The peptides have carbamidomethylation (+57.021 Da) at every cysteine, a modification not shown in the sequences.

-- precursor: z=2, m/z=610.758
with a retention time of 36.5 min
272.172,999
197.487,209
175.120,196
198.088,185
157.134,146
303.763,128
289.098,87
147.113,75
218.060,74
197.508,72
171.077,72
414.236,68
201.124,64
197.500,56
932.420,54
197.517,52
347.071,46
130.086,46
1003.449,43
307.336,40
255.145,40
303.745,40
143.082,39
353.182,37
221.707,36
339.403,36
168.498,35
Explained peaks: 175.120 y1 +R | 272.172 y2 +P | 932.420 y8 | 1003.449 y9 +A | 218.060 b2 +GC | 289.098 b3 +A | 255.145 y2-NH3 | 143.082 internal AA
Top hit: GCAADDIMDPR
Certainty: 90%
Close rivals: nothing close
Molecular formula: C47H77N15O19S2
Intensity explained: 52%
Bond coverage: 4 of 10
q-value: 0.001
Species: Equus caballus
Observed mass: 1219.501 Da

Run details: Taxon: Equus caballus. Sample conditions: material: dental pulp of cheek tooth; extract: guanidine hydrochloride extract. Cleaved with trypsin. MS used: Q Exactive HF.